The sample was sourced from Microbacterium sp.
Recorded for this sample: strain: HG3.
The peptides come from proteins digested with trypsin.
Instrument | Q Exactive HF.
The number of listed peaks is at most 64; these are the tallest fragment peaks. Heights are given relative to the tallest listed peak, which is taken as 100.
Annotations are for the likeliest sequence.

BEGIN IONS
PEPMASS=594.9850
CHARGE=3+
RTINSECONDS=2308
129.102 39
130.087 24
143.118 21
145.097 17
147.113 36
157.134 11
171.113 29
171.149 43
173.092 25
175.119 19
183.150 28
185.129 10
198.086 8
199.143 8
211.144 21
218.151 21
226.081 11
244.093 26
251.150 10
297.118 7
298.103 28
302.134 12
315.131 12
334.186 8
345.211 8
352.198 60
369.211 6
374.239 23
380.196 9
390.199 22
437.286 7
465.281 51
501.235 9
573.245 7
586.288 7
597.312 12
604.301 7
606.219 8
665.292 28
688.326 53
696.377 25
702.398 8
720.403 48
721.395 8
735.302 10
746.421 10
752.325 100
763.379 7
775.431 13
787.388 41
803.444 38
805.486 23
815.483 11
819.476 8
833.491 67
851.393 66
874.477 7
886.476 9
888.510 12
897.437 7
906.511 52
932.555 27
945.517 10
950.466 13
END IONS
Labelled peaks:
ion	m/z
y(1) +K	147.113
y(3) +NE	390.199
y(5) +M[Oxidation]Q	665.292
y(6) +S	752.325
y(7) +V	851.393
y(8) +V	950.466
b(3) +LTH	352.198
b(4) +L	465.281
b(7) +PTG	720.403
b(8) +I	833.491
b(9) +V	932.555
y(1)-H2O	129.102
y(1)-NH3	130.087
y(4)-NH3	501.235
y(6)-CH4SO	688.326
y(6)-NH3	735.302
b(3)-H2O	334.186
b(7)-H2O	702.398
b(8)-H2O	815.483
a(4)	437.286
GI-CO internal	143.118
GI internal	171.113
VV-CO internal	171.149
LP-CO internal	183.150
VV internal	199.143
LP internal	211.144
HL internal	251.150
LPTG internal	369.211
Best match: LTHLPTGIVVSM[Oxidation]QNEK (60%); else ITHLPTGIVVSM[Oxidation]QNEK (20%); else ITHLPTGLVVSM[Oxidation]QNEK (10%); else ITHIPTGLVVSM[Oxidation]QNEK (10%)
I/L variants: identical fragment masses.
Precursor neutral mass: 1781.933 Da
Likely also present: QDAAGSWVGVAK, 2+, precursor 594.80. Ions: y(2) 218.151, b(2) 244.093, b(3) 315.131, y(4) 374.239, y(7) 746.421, y(8) 803.444, y(9) 874.477, y(10) 945.517